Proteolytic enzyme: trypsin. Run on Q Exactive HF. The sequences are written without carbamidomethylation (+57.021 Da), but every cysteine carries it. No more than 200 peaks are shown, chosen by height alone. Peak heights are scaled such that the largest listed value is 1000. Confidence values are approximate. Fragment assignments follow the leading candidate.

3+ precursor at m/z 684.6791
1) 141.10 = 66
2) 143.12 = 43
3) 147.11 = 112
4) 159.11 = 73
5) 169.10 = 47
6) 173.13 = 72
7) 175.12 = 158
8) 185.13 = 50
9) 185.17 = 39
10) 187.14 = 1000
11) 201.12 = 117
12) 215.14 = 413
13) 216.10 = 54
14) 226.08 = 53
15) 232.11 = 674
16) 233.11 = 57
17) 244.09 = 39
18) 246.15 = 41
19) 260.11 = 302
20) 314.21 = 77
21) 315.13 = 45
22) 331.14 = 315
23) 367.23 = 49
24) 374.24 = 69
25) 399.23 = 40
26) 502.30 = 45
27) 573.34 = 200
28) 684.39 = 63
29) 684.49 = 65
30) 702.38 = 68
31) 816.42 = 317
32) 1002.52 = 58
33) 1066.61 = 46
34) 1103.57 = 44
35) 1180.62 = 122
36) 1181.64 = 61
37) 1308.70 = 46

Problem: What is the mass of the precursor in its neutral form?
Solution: Subtract 1.00728 from the m/z and multiply the result by 3: 2051.015 Da.

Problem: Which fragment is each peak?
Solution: y1 147.11 | y3 374.24 | y4 502.30 | y5 573.34 | y6 702.38 | y7 816.42 | y9 1002.52 | y10 1103.57 | b2 215.14 | b3 314.21 | a2 187.14 | internal SQ 216.10 | internal QGE 315.13

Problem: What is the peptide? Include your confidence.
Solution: TIVSQGEYATSVNEAQNLK (secure)